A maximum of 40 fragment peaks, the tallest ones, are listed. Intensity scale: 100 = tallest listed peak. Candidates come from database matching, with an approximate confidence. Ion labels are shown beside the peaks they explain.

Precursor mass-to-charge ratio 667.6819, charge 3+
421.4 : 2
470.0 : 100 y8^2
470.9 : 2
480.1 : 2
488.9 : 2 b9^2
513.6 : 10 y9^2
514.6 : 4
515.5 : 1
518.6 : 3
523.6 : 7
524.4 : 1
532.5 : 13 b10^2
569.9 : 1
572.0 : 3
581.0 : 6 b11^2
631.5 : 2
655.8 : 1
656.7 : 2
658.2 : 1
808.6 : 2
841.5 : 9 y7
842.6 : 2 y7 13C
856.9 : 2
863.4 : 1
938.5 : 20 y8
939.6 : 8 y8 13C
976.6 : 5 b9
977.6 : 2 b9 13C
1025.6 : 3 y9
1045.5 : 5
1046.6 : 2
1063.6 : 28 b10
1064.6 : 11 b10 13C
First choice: SSNPHILNISPPLNMNPR
Conf.: 90%
Modifications: none
Elemental formula: C86H141N27O26S
Monoisotopic mass: 2000.0262 Da
Precursor error: -1.2 ppm
Backbone bonds with an ion: 3 of 17
Observed mass: 2000.024 Da

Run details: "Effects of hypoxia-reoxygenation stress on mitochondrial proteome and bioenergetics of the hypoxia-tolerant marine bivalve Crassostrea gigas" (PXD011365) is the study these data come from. Derived from Magallana gigas. The study asks how hypoxia-reoxygenation stress changes mitochondrial function and the mitochondrial proteome and phosphoproteome of the hypoxia-tolerant Pacific oyster. Gill mitochondria from oysters exposed to normoxia (control), 24 h hypoxia, or hypoxia followed by 1 h reoxygenation were analysed. Total mitochondrial proteome (n=3 per condition) and phosphoprotein-enriched fractions (n=5 per condition) were measured. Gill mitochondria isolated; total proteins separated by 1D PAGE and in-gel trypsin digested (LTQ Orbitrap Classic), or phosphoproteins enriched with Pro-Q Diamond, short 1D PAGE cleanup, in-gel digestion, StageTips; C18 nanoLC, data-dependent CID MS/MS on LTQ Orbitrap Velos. Experimental condition: material: gill mitochondria. Peptides were produced with trypsin as the protease. Spectra were acquired by CID fragmentation. The fragment scans are low resolution (about ±0.5 m/z).